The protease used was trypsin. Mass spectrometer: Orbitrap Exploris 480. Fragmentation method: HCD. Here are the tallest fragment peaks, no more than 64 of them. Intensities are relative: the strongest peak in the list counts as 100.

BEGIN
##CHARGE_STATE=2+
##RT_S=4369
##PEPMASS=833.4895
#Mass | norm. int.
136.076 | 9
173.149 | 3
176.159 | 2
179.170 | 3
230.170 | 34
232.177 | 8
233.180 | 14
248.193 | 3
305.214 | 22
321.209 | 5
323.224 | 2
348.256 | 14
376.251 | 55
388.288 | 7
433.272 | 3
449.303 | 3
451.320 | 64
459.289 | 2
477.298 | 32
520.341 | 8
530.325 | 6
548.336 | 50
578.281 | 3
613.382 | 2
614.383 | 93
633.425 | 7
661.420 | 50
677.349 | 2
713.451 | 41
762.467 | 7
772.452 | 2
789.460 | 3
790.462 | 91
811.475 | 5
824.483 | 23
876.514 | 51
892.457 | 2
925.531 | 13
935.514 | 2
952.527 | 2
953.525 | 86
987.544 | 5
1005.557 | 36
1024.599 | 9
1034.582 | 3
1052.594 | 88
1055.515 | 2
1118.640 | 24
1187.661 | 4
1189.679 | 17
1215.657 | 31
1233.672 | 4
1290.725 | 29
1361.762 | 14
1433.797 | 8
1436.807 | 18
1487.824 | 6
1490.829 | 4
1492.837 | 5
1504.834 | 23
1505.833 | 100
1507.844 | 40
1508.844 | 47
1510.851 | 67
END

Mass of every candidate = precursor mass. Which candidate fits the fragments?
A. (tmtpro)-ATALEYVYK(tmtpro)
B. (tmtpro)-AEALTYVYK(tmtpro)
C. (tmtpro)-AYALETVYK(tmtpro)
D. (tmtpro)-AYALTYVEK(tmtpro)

A, peptide (tmtpro)-ATALEYVYK(tmtpro).

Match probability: 0.99
Fragment matches: y1 +K(tmtpro) at 451.320; y2 +Y at 614.383; y3 +V at 713.451; y4 +Y at 876.514; y5 +E at 1005.557; y6 +L at 1118.640; y7 +A at 1189.679; y8 +T at 1290.725; b1 +(tmtpro)-A at 376.251; b2 +T at 477.298; b3 +A at 548.336; b4 +L at 661.420; b5 +E at 790.462; b6 +Y at 953.525; b7 +V at 1052.594; b8 +Y at 1215.657; y5-H2O at 987.544; b2-H2O at 459.289; b3-H2O at 530.325; b5-H2O at 772.452; b6-H2O at 935.514; b7-H2O at 1034.582; a1 at 348.256; a2 at 449.303; a3 at 520.341; a4 at 633.425; a5 at 762.467; a6 at 925.531; a7 at 1024.599; a8 at 1187.661; parent-H2O++ at 824.483; immonium Y at 136.076; cleaved tag at 305.214